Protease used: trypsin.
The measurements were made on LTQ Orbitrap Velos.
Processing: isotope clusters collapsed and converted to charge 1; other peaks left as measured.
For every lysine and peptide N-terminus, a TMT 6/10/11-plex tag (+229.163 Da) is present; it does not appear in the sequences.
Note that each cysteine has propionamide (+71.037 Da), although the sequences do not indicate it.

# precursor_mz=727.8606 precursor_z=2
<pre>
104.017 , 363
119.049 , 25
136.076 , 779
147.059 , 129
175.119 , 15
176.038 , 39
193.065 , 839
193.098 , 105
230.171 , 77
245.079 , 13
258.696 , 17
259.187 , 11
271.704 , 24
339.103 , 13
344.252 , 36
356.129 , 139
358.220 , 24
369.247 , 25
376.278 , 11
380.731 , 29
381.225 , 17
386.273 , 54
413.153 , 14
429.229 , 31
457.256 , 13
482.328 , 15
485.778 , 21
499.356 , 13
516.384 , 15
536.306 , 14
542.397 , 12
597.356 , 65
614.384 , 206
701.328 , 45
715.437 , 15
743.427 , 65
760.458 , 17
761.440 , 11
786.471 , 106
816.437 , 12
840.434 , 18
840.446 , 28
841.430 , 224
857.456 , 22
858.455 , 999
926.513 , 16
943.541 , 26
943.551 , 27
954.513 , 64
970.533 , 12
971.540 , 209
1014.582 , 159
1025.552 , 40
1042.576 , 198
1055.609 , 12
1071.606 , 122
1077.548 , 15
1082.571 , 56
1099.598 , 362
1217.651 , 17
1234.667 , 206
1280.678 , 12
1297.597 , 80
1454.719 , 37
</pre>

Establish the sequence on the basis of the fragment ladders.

Precursor (2+) at m/z 727.8606: neutral mass 1453.707 Da.

y series, read from the C-terminus, starting from water plus a proton (19.018):
y1 193.065: +174.047 = C(+71.04)
y2 356.129: +163.064 = Y
y3 413.153: +57.024 = G
Between the last y ion and the whole peptide (MH+): 1041.56 = a gap of unknown composition

Series: b; read from: N-terminus; start: a proton (1.007):
b1 386.273: +385.266 = R with the terminal +229.16
b2 499.356: +113.083 = L/I
b3 614.384: +115.028 = D
b4 743.427: +129.043 = E
b5 858.455: +115.028 = D
b6 971.540: +113.085 = L/I
b7 1042.576: +71.036 = A
b8 1099.598: +57.022 = G
Last b ion to whole peptide (MH+, less water): 337.11 = a gap that fits C(+71.04) + Y (order open)

matched_peptide = RLDEDLAGYC; calculated_mass = 1453.707 Da. These steps cannot tell L from I.

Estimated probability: 99%
Peak annotations: 136.08 is Y immonium; 193.07 is y1; 230.17 is cleaved tag; 245.08 is int DE; 356.13 is y2; 386.27 is b1; 413.15 is y3; 482.33 is b2-NH3; 499.36 is b2; 597.36 is b3-NH3; 614.38 is b3; 715.44 is a4; 743.43 is b4; 840.45 is b5-H2O; 841.43 is b5-NH3; 858.46 is b5; 943.54 is a6; 954.51 is b6-NH3; 971.54 is b6; 1014.58 is a7; 1025.55 is b7-NH3; 1042.58 is b7; 1071.61 is a8; 1082.57 is b8-NH3; 1099.60 is b8; 1454.72 is precursor